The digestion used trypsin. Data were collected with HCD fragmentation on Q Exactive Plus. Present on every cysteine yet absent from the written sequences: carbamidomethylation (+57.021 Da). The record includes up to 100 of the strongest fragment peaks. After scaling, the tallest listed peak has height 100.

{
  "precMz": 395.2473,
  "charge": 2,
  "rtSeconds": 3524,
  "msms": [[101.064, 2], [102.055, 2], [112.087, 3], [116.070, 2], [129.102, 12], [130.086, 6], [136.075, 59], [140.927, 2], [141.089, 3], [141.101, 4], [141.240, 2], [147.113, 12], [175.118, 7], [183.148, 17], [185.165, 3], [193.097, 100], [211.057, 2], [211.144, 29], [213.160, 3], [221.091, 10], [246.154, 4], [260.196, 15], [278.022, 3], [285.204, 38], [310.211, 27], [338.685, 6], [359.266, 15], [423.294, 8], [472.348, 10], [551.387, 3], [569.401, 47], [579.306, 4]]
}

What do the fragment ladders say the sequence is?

The 2+ precursor ion, m/z 395.2473, has neutral mass 788.480 Da.

The y-ion series, read from the C-terminus, with a start of 19.018 (water plus a proton):
y1 147.113: +128.095 = K
y2 260.196: +113.083 = L/I
y3 359.266: +99.070 = V
y4 472.348: +113.082 = L/I
y5 569.401: +97.053 = P
Remaining mass between the last y ion and MH+: 220.09 = a gap that could be G + Y

The steps fix (220.09 Da)PLVLK, where a mass stands for residues that they leave open. L = Leu or Ile.

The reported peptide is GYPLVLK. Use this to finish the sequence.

220.09: GY, 220.085 by calculation
The whole peptide comes to 788.480 Da, against 788.480 measured.

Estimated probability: 0.99
Peak assignments: 147.113 y1 | 260.196 y2 | 359.266 y3 | 472.348 y4 | 569.401 y5 | 285.204 y5++ | 221.091 b2 | 129.102 y1-H2O | 130.086 y1-NH3 | 193.097 a2 | 183.148 int PL-CO | 185.165 int LV-CO | 211.144 int PL | 213.160 int LV | 310.211 int PLV | 423.294 int PLVL | 136.075 immonium Y